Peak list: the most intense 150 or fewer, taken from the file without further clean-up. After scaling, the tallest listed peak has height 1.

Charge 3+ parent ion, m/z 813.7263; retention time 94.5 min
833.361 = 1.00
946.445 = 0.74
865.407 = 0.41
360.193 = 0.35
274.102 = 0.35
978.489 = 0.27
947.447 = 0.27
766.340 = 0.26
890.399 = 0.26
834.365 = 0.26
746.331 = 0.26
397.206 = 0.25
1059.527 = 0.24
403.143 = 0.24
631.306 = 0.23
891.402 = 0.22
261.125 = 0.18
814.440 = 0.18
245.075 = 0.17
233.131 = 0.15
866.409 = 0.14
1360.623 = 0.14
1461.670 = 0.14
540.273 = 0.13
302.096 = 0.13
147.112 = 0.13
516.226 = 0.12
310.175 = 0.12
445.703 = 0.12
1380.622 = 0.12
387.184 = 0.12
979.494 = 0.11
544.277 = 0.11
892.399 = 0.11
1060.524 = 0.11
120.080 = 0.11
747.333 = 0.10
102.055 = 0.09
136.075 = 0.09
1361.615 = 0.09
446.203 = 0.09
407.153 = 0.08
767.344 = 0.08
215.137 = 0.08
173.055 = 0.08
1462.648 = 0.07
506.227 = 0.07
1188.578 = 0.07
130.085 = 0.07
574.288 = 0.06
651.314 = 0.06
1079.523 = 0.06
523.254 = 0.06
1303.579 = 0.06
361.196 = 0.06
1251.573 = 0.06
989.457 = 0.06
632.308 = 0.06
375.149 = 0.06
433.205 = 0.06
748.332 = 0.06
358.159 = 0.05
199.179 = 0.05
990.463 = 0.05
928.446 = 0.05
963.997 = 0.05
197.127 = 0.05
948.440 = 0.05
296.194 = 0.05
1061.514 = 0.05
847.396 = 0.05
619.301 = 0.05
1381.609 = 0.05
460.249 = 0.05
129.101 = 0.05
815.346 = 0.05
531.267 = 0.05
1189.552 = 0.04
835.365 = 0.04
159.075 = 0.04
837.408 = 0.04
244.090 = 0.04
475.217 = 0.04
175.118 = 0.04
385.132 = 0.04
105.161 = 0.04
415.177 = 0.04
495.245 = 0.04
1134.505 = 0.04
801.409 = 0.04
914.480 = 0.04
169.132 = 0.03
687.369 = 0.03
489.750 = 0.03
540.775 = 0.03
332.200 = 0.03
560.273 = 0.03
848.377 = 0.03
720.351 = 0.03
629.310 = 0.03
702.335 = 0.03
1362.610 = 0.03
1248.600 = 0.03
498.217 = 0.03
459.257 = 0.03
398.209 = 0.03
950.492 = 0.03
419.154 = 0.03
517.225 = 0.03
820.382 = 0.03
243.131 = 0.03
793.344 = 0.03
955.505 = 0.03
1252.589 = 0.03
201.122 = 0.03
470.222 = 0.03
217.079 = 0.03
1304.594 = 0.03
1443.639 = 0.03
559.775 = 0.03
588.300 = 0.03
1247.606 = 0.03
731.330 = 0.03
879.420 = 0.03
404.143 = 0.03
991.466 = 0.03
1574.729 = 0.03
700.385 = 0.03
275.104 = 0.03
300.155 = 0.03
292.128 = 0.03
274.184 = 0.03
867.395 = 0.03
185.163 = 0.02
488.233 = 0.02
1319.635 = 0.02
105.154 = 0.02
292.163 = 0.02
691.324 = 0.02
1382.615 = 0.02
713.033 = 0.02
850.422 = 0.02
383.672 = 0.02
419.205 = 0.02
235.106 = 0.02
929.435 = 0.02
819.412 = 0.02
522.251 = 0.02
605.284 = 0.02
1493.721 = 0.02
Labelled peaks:
102.055,imm(E)
120.080,imm(F)
129.101,y1-H2O
130.085,y1-NH3
136.075,imm(Y)
147.112,y1
159.075,internal TG
173.055,internal GD
197.127,b2-CH4SO
201.122,internal LS
215.137,internal IT
217.079,internal DE-CO
233.131,a2
235.106,internal SF
243.131,internal EL
244.090,internal QD
245.075,internal DE
261.125,b2
274.102,internal TGD
275.104,internal TGD M+1
292.128,internal YQ
292.163,y2-H2O
296.194,b3-CH4SO
302.096,internal GDE
310.175,y2
332.200,a3
358.159,internal DEL
360.193,b3
361.196,b3 M+1
387.184,internal ITGD
397.206,y3
398.209,y3 M+1
403.143,internal TGDE
404.143,internal TGDE M+1
407.153,internal YQD
415.177,internal GDEL
459.257,b4-CH4SO
523.254,b4
544.277,y4
631.306,y5
632.308,y5 M+1
651.314,b5
731.330,y13^2
746.331,y6
747.333,y6 M+1
748.332,y6 M+2
766.340,b6
767.344,b6 M+1
801.409,b7-CH4SO
815.346,y7-H2O
833.361,y7
834.365,y7 M+1
835.365,y7 M+2
837.408,y15^2
847.396,b7-H2O
848.377,b7-NH3
865.407,b7
866.409,b7 M+1
946.445,y8
947.447,y8 M+1
950.492,a8
978.489,b8
979.494,b8 M+1
1059.527,y9
1060.524,y9 M+1
1188.578,y10
1251.573,b11
1360.623,y12
1361.615,y12 M+1
1362.610,y12 M+2
1380.622,b12
1443.639,y13-H2O
1461.670,y13
1493.721,b13
Candidate sequences:
1. M[+15.9949]LVYQDVITGDELLSDSFSYK | 0.99
Modifications: oxidation on M1
Calculated mass: 2438.1563 Da
Mass error: +0.3 ppm
Share of listed intensity explained: 72%
Species: Marchantia polymorpha
Observed mass: 2438.157 Da
Stretches of unproven order: M1-L2, G10-D11

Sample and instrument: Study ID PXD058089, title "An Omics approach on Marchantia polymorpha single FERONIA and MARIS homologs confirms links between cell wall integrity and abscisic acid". Organism: Marchantia polymorpha. Recorded for this sample: run type: fraction series; material: thallus with rhizoids; pooled conditions: Tak-1, Tak-2, Mpfer-1, Mpmri-1; extract: strong cation exchange fractionation; fraction: SCX fraction 6. The protease here was trypsin. The fragmentation method was HCD, and the measurements were made on Q Exactive Plus.